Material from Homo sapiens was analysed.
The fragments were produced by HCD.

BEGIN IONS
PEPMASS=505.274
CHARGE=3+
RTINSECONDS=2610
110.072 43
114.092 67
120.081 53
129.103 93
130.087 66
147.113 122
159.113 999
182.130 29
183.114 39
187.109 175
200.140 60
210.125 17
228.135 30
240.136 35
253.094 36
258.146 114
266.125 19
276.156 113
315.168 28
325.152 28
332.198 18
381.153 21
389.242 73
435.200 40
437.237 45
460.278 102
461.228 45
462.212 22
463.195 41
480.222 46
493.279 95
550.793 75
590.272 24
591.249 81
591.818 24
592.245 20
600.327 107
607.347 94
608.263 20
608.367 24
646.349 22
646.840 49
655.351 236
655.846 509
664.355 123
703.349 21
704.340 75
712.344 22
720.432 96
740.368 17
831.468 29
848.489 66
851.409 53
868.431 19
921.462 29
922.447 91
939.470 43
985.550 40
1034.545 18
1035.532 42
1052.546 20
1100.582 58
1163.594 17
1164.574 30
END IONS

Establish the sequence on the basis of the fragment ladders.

The uncharged mass of the precursor at m/z 505.274 (3+) is 1512.800 Da.

Beginning at water plus a proton (19.018), read the y ions from the C-terminus:
y1 147.113: +128.095 = K
y2 276.156: +129.043 = E
y3 389.242: +113.086 = L/I
y4 460.278: +71.036 = A
y5 607.347: +147.069 = F
y6 720.432: +113.085 = L/I
y7 848.489: +128.057 = Q
y8 985.550: +137.061 = H
y9 1100.582: +115.032 = D
From the final y ion to the full peptide (MH+): 413.23 = an unread stretch

b ions in order from the N-terminus, measured from a proton (1.007):
b2 187.109: +186.102 = a gap, perhaps S + V
b3 315.168: +128.059 = Q

Given the precursor mass, the b ion at 315.168 and the y ion at 1100.582 break bonds that are 99.06 apart: V

So far the sequence reads [186.102]QVDHQLFALEK, with masses in place of the unread parts. I and L are not distinguished.

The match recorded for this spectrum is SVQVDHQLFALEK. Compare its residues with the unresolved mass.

The gap of 186.102 is SV, calculated 186.100.
Whole peptide: calculated 1512.794 Da, measured 1512.800.

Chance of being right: 99%
Fragment annotation:
y1 +K	147.113
y2 +E	276.156
y3 +L	389.242
y4 +A	460.278
y5 +F	607.347
y6 +L	720.432
y7 +Q	848.489
y8 +H	985.550
y8(2+)	493.279
y9 +D	1100.582
y9(2+)	550.793
y10(2+) +V	600.327
y11(2+) +Q	664.355
b2 +SV	187.109
b3 +Q	315.168
y1-18	129.103
y1-17	130.087
y2-18	258.146
y7-17	831.468
y10-17(2+)	591.818
y11-18(2+)	655.351
y11-17(2+)	655.846
b6-17(2+)	325.152
a2	159.113
internal VQ-28	200.140
internal VQ	228.135
internal DH	253.094
internal HQ	266.125
internal LFA	332.198
internal DHQ	381.153
internal QVDH	480.222
imm H	110.072
imm F	120.081